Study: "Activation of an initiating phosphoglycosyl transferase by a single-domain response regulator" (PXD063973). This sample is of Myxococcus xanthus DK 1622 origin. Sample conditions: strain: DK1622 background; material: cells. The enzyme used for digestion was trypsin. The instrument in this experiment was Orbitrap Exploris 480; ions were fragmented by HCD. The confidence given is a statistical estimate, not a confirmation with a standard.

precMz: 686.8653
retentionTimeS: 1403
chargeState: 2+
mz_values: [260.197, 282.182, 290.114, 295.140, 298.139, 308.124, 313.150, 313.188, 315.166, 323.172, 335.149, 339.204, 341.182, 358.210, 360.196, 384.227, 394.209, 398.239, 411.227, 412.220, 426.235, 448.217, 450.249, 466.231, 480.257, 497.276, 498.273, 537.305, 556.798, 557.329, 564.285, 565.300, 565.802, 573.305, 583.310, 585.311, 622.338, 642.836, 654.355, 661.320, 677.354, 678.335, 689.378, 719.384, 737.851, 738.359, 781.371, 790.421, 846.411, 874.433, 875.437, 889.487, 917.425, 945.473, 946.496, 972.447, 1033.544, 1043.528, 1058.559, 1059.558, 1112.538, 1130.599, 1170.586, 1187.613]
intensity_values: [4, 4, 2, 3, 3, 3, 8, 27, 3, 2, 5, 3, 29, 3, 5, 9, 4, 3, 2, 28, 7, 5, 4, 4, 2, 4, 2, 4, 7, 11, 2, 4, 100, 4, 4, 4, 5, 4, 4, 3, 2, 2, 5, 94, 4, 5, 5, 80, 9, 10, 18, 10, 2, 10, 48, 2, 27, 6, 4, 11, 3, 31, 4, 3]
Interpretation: ELPSGVAPTAGFAR 99%
PTMs: none; Theoretical neutral mass: 1371.7147 Da; Precursor error: +1.0 ppm; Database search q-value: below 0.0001; Protein: Peptidase M54 (MXAN_5623, Q1D0R1); Order not fixed by the main ion series: E1-L2, S4-G5, T9-A10, G11-R14
Fragment matches: 315.166 int(SGVA) | 341.182 int(PSGV) | 360.196 y7(2+) | 412.220 int(PSGVA) | 450.249 y4 | 466.231 b5-18 | 556.798 y12-18(2+) | 565.300 b6-18 | 565.802 y12(2+) | 583.310 b6 | 622.338 y6 | 719.384 y7 | 790.421 y8 | 889.487 y9 | 1033.544 y11 | 1130.599 y12
Apparently also in the isolation window: SPQLAGEMPAELK (2+, m/z 685.85): 260.197 y2 | 313.150 b3 | 426.235 b4 | 497.276 b5 | 557.329 y5 | 874.433 y8 | 945.473 y9 | 1058.559 y10